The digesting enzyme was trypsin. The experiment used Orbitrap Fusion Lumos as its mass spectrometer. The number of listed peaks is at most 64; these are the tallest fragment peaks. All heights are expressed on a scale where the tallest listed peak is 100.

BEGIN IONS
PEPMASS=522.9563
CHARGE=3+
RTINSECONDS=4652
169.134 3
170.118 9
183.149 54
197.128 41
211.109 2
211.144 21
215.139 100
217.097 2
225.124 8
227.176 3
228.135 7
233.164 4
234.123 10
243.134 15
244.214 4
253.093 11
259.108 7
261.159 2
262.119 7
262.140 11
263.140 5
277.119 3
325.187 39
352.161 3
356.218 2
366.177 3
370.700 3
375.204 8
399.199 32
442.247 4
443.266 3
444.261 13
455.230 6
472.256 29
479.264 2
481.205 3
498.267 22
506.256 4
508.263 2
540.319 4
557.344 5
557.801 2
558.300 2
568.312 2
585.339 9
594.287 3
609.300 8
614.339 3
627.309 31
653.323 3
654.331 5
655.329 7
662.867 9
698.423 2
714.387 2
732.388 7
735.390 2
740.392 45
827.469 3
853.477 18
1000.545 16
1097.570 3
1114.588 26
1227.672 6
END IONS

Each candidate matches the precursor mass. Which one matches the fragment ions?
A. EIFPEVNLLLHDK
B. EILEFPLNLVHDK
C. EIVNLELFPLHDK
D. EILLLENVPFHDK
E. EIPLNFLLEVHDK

E (EIPLNFLLEVHDK). Tally of matched b and y ions: 4 for A, 6 for B, 4 for C, 5 for D and 16 for E.

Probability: 0.99
Matched peaks: y2 262.140, y3 399.199, y4 498.267, y5 627.309, y6 740.392, y6 2+ 370.700, y7 853.477, y8 1000.545, y9 1114.588, y9 2+ 557.801, y10 1227.672, y10 2+ 614.339, y11 2+ 662.867, y11 3+ 442.247, b2 243.134, b6 714.387, b7 827.469, y5-H2O 609.300, y9-NH3 1097.570, b2-H2O 225.124, a2 215.139, internal-IP-CO 183.149, internal-IP 211.144, internal-LL 227.176, internal-LN 228.135, internal-FL-CO 233.164, internal-NF-CO 234.123, internal-HD 253.093, internal-FL 261.159, internal-NF 262.119, internal-PLN 325.187, internal-VHD 352.161, internal-LLE 356.218, internal-EVH 366.177, internal-LNF 375.204, internal-PLNF 472.256, internal-LEVH 479.264, internal-EVHD 481.205, internal-PLNFL 585.339, internal-PLNFLL 698.423, y9 2+ 13C 558.300